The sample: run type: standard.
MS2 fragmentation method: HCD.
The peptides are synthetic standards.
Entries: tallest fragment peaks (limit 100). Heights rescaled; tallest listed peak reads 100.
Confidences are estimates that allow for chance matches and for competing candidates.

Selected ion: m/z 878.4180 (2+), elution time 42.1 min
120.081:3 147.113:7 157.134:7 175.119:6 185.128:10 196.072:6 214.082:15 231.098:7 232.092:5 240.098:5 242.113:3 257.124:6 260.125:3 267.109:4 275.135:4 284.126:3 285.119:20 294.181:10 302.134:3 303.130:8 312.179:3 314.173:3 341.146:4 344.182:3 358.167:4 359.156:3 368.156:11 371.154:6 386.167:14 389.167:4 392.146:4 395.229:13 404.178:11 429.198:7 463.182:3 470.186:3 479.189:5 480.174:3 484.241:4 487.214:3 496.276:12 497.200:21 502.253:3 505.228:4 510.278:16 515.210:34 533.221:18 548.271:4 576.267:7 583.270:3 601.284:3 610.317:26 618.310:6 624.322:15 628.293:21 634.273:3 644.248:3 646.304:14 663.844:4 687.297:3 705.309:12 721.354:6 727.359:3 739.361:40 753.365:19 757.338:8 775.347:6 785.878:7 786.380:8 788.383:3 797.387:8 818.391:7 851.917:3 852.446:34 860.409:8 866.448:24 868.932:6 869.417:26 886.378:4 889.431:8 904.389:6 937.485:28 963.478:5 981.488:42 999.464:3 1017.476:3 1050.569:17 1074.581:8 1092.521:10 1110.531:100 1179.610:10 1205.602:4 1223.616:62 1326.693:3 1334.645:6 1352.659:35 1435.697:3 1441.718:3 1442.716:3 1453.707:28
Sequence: GSSATEIEELENTTFK
Est. probability: 0.99
PTMs: none
Molecular formula: C74H118N18O31
Theoretical neutral mass: 1754.8210 Da
Neutral mass: 1754.821 Da
Residues whose order the peaks leave open: G1-S3
Fragment annotation: 1110.531 y9; 1223.616 y10; 981.488 y8; 739.361 y6; 1352.659 y11; 852.446 y7; 515.210 b6-H2O; 1453.707 y12; 610.317 y5; 869.417 p-H2O++; 628.293 b7-H2O; 285.119 b4-H2O; 533.221 b6; 214.082 b3-H2O; 646.304 b7; 386.167 b5-H2O; 395.229 y3; 496.276 y4; 404.178 b5; 1092.521 y9-H2O; 294.181 y2; 303.130 b4; 757.338 b8-H2O; 797.387 y14-H2O++; 231.098 internal TE; 147.113 y1; 775.347 b8; 721.354 y6-H2O; 1334.645 y11-H2O; 618.310 a7; 904.389 b9; 963.478 y8-H2O; 232.092 b3; 886.378 b9-H2O; 389.167 internal SATE; 505.228 a6; 275.135 a4; 1205.602 y10-H2O; 1017.476 b10; 302.134 internal ATE; 344.182 internal TEI; 999.464 b10-H2O; 242.113 internal SAT-H2O; 284.126 internal ATE-H2O; 1435.697 y12-H2O; 727.359 y12++; 260.125 internal SAT; 120.081 immonium F